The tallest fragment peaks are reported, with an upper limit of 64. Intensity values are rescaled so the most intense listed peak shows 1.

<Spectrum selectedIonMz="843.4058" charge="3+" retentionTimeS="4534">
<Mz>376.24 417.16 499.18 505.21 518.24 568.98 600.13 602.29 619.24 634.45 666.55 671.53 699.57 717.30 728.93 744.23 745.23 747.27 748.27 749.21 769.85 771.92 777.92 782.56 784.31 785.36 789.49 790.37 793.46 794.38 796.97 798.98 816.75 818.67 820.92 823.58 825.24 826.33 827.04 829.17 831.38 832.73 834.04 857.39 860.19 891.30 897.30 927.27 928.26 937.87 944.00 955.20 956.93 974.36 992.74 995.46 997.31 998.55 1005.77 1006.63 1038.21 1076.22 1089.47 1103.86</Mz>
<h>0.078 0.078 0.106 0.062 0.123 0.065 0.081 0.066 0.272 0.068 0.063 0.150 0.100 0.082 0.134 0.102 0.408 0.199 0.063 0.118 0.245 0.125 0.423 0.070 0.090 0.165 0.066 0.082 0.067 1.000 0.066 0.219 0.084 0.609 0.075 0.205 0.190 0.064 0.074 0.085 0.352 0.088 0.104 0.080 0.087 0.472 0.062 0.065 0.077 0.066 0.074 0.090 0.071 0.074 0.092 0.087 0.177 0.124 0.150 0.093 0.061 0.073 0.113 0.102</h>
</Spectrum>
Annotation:
891.30  b14++
777.92  b12++
619.24  y5
747.27  y6
671.53  b11-H3PO4++
1005.77  b16++
728.93  b12-H3PO4++
518.24  y4
1089.47  y9
992.74  y17++
717.30  y12++
857.39  b6
417.16  y3
974.36  y8
944.00  y17-H3PO4++
956.93  b16-H3PO4++
602.29  y5-NH3
748.27  y6 isotope
Leading candidate: [+229.1629]-TVNAELS[+79.9663]ASEQDNLQTTLER (0.65); or [+229.1629]-TVNAELSAS[+79.9663]EQDNLQTTLER (0.30)
The doubt is over which residue is modified.

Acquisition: Organism: Homo sapiens. Protease for the digest: trypsin. Instrument and fragmentation method: Orbitrap Fusion Lumos, CID. MS2 resolution: low (0.5 m/z tolerance).